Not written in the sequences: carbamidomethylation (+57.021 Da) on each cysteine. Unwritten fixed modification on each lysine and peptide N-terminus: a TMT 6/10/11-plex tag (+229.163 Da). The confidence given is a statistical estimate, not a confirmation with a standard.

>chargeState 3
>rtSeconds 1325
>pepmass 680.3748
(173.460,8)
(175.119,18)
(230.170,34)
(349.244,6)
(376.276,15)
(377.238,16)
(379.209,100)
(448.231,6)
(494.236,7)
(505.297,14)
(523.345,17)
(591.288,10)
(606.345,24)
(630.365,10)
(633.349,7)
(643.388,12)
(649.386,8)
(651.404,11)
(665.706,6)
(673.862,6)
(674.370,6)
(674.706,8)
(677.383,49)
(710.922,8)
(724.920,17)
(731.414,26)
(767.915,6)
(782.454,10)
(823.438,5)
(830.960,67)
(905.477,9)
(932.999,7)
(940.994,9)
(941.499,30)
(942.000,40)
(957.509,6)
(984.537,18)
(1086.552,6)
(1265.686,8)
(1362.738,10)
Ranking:
- FQTAPPGKYPN(deam)GFR (firm, 99%)
Theoretical neutral mass: 2038.1042 Da
Matched intensity: 65%
Order not fixed by the main ion series: P6-K8, G12-F13
Ion assignments:
175.12  y(1)+
379.21  y(3)+
494.24  y(4)+
591.29  y(5)+
1265.69  y(9)+
633.35  y(9)++
1362.74  y(10)+
767.92  y(12)++
377.24  b(1)+
505.30  b(2)+
606.35  b(3)+
677.38  b(4)+
643.39  b(8)++
724.92  b(9)++
830.96  b(11)++
933.00  b(13)++
823.44  y(13)-NH3++
349.24  a(1)+
649.39  a(4)+
674.37  p-H2O+++
674.71  p-NH3+++
230.17  cleaved tag

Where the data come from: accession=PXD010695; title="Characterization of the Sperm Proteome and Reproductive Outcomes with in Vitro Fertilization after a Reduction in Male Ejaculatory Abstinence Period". The sample is from Homo sapiens. Recorded for this sample: material: sperm from semen; clinical group: normal. Protease used: trypsin. Note that the data were acquired on Orbitrap Fusion with HCD fragmentation.